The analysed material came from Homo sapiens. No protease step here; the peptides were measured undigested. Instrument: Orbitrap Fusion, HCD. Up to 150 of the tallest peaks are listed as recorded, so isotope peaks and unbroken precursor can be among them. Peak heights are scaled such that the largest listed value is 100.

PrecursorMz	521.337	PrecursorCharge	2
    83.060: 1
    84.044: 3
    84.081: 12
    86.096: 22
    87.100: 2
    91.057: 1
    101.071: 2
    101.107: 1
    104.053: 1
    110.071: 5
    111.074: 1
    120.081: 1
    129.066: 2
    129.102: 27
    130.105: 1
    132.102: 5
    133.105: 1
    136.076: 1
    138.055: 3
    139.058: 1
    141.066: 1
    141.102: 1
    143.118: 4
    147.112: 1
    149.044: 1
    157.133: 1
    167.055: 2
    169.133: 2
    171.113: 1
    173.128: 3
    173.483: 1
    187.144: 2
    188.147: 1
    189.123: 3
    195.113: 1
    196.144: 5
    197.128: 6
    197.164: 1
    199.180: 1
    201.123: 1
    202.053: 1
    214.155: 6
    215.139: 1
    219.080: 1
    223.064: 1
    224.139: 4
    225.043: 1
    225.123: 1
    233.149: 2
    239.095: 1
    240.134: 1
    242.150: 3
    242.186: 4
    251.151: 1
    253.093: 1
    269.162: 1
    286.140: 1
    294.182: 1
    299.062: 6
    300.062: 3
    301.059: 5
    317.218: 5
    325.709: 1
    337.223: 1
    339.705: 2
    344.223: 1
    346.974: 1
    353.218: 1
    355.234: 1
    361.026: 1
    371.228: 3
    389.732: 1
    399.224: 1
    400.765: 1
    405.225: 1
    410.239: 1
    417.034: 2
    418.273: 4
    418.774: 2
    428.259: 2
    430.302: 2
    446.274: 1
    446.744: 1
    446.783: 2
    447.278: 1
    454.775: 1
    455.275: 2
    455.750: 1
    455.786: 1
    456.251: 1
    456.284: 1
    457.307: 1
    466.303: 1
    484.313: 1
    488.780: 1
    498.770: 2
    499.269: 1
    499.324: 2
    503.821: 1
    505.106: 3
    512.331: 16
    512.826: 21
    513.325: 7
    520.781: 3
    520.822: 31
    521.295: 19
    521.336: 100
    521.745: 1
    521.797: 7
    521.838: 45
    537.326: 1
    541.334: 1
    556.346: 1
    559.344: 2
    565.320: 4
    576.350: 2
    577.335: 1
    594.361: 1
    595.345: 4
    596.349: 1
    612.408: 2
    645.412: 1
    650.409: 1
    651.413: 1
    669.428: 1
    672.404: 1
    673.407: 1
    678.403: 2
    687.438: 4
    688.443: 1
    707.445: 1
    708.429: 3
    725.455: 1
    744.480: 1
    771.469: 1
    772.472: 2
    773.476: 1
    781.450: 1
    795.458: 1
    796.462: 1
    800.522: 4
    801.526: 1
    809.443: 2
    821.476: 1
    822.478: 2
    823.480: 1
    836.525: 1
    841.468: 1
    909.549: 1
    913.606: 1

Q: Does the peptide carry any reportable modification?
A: The answer is no.

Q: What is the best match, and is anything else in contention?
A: {"QLLKELKGL": 0.99}

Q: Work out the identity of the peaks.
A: E-H2O immonium = 84.044, K-NH3 immonium = 84.081, L/I immonium = 86.096, L/I immonium isotope = 87.100, a1 = 101.071, K immonium = 101.107, y1 = 132.102, y1 isotope = 133.105, y2-H2O = 171.113, y2 = 189.123, a2 = 214.155, b2-H2O = 224.139, b2-NH3 = 225.123, b2 = 242.150, int LK = 242.186, y3 = 317.218, b3-H2O = 337.223, y6++ = 344.223, int LKE-H2O = 353.218, b3 = 355.234, int LKE = 371.228, y7++ = 400.765, b7-H2O++ = 418.273, b7-H2O++ isotope = 418.774, y4 = 430.302, b8-H2O++ = 446.783, b8-NH3++ = 447.278, b8++ = 455.786, y8++ = 457.307, b4-NH3 = 466.303, int LLKE = 484.313, int KELK = 499.324, p-H2O++ = 512.331, p-NH3++ = 512.826, p-NH3++ isotope = 513.325, p++ = 521.336, p++ isotope = 521.838, y5-H2O = 541.334, y5 = 559.344, b5-H2O = 594.361, b5-NH3 = 595.345, b5-NH3 isotope = 596.349, y6-H2O = 669.428, y6 = 687.438, y6 isotope = 688.443, b6-H2O = 707.445, b6-NH3 = 708.429, b6 = 725.455, y7 = 800.522, y7 isotope = 801.526, b7-NH3 = 836.525, y8 = 913.606
Further peaks fit a co-eluting peptide: SLARHLMTL, charge 2, m/z 521.30; its peaks: b2 = 201.123, y2 = 233.149, b4 = 428.259, b5 = 565.320, b6 = 678.403, b7 = 809.443, y7 = 841.468